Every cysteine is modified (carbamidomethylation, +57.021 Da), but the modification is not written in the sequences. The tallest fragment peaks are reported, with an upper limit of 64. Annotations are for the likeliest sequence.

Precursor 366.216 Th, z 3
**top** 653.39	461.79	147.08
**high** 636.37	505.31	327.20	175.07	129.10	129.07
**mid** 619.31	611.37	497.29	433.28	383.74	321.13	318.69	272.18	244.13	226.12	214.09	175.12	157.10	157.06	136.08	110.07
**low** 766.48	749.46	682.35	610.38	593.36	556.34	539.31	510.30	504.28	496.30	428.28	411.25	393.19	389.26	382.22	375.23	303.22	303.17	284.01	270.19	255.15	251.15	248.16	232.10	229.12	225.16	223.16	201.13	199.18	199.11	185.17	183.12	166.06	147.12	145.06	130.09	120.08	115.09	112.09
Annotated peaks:
ion	m/z
Imm-R-NH3	112.09
int. GV-CO	129.10
int. SG	145.06
a2	147.08
b2-H2O	157.06
int. GV	157.10
b2	175.07
y1	175.12
b3-H2O	214.09
int. PQ	226.12
b3	232.10
int. SGV	244.13
y2-NH3	255.15
int. GVL	270.19
y2	272.18
y5-NH3^2	318.69
y5^2	327.20
y6-NH3^2	375.23
int. PQR	382.22
y6^2	383.74
y3-NH3	411.25
y3	428.28
y7^2	433.28
y8^2	461.79
y9-H2O^2	496.30
y9^2	505.31
y4-NH3	539.31
y4	556.34
y5-NH3	636.37
y5	653.39
y6-NH3	749.46
y6	766.48
Peptide: SSGVLPQRPR
How sure: 0.99
Also possible: none close
Modifications: none
Molecular formula: C46H81N17O14
Calculated monoisotopic mass: 1095.6149 Da
Explained intensity: 76%
Cleavages seen: 9 of 9
Order not shown by the fragments: none

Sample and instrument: Organism: Homo sapiens. Precursors were fragmented using HCD.